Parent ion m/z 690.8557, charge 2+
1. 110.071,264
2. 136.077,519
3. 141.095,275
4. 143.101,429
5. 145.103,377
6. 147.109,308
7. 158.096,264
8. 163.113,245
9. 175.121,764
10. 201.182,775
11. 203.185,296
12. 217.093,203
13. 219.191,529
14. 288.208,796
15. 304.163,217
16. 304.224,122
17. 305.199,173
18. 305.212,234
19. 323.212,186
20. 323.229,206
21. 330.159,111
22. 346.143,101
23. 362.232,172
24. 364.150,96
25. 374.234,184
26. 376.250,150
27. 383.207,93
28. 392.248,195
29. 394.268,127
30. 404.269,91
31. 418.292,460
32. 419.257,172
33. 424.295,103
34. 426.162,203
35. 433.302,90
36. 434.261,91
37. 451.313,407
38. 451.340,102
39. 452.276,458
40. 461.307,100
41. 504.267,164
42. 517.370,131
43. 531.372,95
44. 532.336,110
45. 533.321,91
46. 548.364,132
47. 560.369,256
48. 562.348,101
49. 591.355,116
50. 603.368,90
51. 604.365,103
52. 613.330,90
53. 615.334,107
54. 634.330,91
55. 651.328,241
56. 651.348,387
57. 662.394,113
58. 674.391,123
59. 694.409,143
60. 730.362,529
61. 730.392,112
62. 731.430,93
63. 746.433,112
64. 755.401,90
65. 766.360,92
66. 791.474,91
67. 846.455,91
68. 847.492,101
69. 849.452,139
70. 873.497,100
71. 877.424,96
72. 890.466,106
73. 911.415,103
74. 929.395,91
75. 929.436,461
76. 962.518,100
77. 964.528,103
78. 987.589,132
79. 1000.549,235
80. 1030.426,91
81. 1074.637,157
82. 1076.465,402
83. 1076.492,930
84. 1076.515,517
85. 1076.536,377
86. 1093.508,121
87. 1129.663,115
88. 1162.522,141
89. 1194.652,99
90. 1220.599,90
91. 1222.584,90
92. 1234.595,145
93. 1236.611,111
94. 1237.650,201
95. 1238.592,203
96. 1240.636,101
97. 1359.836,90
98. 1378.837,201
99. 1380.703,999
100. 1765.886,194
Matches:
- (+304.21)-FYDFSEIR	0.95
PTMs: an iTRAQ 8-plex tag on the N-terminus; Formula: C58[13C]7H93N14[15N]O18; Calculated monoisotopic mass: 1379.7028 Da; Error: -4.3 ppm; Matched intensity: 29%; Bonds covered: 6 of 7; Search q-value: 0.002; Neutral mass: 1379.697 Da; Residues whose order the peaks leave open: S5-E6
Identified fragments:
imm Y: 136.077
y1: 175.121
y2: 288.208
cleaved tag: 305.212
int(FSE): 364.150
int(YDF): 426.162
b1: 452.276
y4: 504.267
b2: 615.334
y5-NH3: 634.330
y5: 651.348
b3: 730.362
y6: 766.360
b4: 877.424
y7-H2O: 911.415
y7: 929.436
b6: 1093.508
p: 1380.703

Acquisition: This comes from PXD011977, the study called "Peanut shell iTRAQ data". The sample analysed here came from Arachis hypogaea. Sample conditions: run type: fraction series; material: shell; extract: high-pH reversed-phase peptide fraction; itraq channels: mixed treatment conditions. The peptides come from proteins digested with trypsin. Acquisition instrument: TripleTOF 5600.